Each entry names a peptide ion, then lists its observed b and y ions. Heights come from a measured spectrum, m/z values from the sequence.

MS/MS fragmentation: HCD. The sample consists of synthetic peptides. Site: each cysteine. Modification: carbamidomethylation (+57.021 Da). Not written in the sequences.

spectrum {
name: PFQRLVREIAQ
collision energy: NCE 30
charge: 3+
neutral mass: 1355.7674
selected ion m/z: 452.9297
147.076 = 25% <y1>, 218.114 = 6% <y2>,
245.128 = 3% <b2>, 265.148 = 2% <b4^2>,
371.224 = 5% <b6^2>, 449.275 = 3% <b7^2>,
492.801 = 3% <y8^2>, 513.796 = 28% <b8^2>,
556.830 = 39% <y9^2>, 570.338 = 35% <b9^2>,
605.856 = 55% <b10^2>, 616.341 = 1% <y5>,
630.365 = 100% <y10^2>, 715.410 = 1% <y6>,
828.494 = 1% <y7>
}

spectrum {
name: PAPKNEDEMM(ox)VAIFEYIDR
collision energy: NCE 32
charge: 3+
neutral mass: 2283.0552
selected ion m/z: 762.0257
169.097 = 27% <b2>, 175.119 = 30% <y1>,
290.146 = 6% <y2>, 376.682 = 3% <b7^2>,
394.245 = 1% <b4>, 403.230 = 8% <y3>,
441.204 = 7% <b8^2>, 506.724 = 17% <b9^2>,
508.288 = 1% <b5>, 566.293 = 29% <y4>,
580.242 = 37% <b10^2>, 629.776 = 14% <b11^2>,
637.330 = 5% <b6>, 665.294 = 9% <b12^2>,
695.336 = 31% <y5>, 752.357 = 8% <b7>,
842.404 = 100% <y6>, 881.400 = 14% <b8>,
955.488 = 68% <y7>, 1012.440 = 13% <b9>,
1026.526 = 69% <y8>, 1058.490 = 4% <y17^2>,
1125.594 = 25% <y9>, 1159.476 = 7% <b10>,
1272.629 = 3% <y10>
}

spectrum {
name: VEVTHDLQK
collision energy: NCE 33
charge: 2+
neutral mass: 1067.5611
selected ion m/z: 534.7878
147.113 = 37% <y1>, 229.118 = 100% <b2>,
275.171 = 5% <y2>, 320.674 = 11% <y5^2>,
328.187 = 8% <b3>, 371.198 = 19% <y6^2>,
388.255 = 15% <y3>, 420.732 = 14% <y7^2>,
429.234 = 2% <b4>, 485.254 = 17% <y8^2>,
503.282 = 27% <y4>, 566.293 = 19% <b5>,
640.341 = 38% <y5>, 681.320 = 18% <b6>,
741.389 = 59% <y6>, 794.404 = 12% <b7>,
840.457 = 56% <y7>, 922.463 = 5% <b8>,
969.500 = 23% <y8>
}

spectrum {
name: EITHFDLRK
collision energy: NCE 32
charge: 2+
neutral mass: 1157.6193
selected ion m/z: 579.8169
147.113 = 4% <y1>, 243.134 = 19% <b2>,
303.214 = 5% <y2>, 344.182 = 14% <b3>,
408.230 = 73% <y6^2>, 416.298 = 100% <y3>,
458.754 = 86% <y7^2>, 481.241 = 10% <b4>,
506.764 = 41% <b8^2>, 515.296 = 12% <y8^2>,
531.325 = 26% <y4>, 628.309 = 4% <b5>,
678.393 = 76% <y5>, 743.336 = 24% <b6>,
815.452 = 40% <y6>, 856.420 = 1% <b7>,
916.500 = 52% <y7>, 1012.521 = 3% <b8>
}

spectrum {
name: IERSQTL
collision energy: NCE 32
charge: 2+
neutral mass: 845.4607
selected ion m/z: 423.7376
132.102 = 52% <y1>, 233.150 = 29% <y2>,
243.134 = 13% <b2>, 399.235 = 12% <b3>,
486.267 = 17% <b4>, 604.341 = 40% <y5>,
614.326 = 87% <b5>, 715.373 = 63% <b6>,
733.384 = 100% <y6>
}

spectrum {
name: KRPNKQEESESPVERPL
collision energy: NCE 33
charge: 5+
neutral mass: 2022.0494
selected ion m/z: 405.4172
132.102 = 4% <y1>, 229.155 = 18% <y2>,
285.203 = 5% <b2>, 312.701 = 2% <b5^2>,
355.713 = 4% <y6^2>, 366.528 = 3% <b9^3>,
376.730 = 3% <b6^2>, 385.256 = 13% <y3>,
409.542 = 7% <b10^3>, 438.553 = 10% <b11^3>,
441.251 = 3% <b7^2>, 496.299 = 14% <b4>,
505.773 = 9% <b8^2>, 514.298 = 100% <y4>,
549.289 = 17% <b9^2>, 613.367 = 18% <y5>,
613.810 = 38% <b10^2>, 624.394 = 1% <b5>,
657.326 = 10% <b11^2>, 710.420 = 3% <y6>
}

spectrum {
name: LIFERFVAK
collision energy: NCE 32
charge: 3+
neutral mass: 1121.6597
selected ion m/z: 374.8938
147.113 = 98% <y1>, 218.150 = 62% <y2>,
227.175 = 16% <b2>, 310.698 = 9% <y5^2>,
317.218 = 3% <y3>, 375.219 = 11% <y6^2>,
448.753 = 100% <y7^2>, 464.287 = 4% <y4>,
505.295 = 18% <y8^2>, 620.388 = 20% <y5>,
749.430 = 44% <y6>, 896.499 = 51% <y7>
}